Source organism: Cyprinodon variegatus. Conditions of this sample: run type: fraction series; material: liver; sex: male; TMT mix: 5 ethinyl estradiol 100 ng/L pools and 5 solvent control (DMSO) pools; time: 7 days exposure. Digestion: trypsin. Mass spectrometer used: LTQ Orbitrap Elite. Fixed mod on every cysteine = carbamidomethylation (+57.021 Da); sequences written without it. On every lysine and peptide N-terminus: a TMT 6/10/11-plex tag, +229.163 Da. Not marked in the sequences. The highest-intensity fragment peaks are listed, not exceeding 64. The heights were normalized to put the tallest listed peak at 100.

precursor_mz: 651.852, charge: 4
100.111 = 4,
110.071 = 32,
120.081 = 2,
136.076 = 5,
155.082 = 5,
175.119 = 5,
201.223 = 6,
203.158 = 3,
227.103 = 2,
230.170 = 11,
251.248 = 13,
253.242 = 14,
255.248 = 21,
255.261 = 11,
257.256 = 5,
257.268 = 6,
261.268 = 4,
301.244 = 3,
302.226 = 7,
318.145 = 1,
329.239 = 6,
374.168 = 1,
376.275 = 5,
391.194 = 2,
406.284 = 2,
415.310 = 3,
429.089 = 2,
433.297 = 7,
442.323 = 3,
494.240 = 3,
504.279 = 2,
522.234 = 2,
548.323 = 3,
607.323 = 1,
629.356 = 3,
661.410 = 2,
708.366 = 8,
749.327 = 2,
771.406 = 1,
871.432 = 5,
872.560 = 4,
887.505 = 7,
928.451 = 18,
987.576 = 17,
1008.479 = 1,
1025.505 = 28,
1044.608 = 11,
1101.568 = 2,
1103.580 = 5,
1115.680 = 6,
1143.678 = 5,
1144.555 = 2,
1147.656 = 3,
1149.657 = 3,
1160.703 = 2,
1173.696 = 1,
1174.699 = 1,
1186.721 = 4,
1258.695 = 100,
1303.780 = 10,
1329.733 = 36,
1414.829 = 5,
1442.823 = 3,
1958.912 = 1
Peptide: VAKDN(deam)GVDAIHPGYGFLSER
Chance of being right: 0.98
Explained intensity: 66%
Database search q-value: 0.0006
Observed mass: 2603.379 Da
Interpreted peaks:
mz,ion
1258.695,b8
1329.733,b9
110.071,immonium H
1025.505,y9
928.451,y8
987.576,b5
1044.608,b6
230.170,cleaved tag
708.366,y6
1115.680,a7
329.239,b1
155.082,int(PG)
175.119,y1
871.432,y7
1414.829,a10
1143.678,b7
136.076,immonium Y
872.560,b4
301.244,a1
1442.823,b10
1144.555,y10-18
120.081,immonium F
504.279,y4
522.234,int(PGYGF)
391.194,y3
318.145,int(PGY)
1008.479,y9-17
374.168,y3-17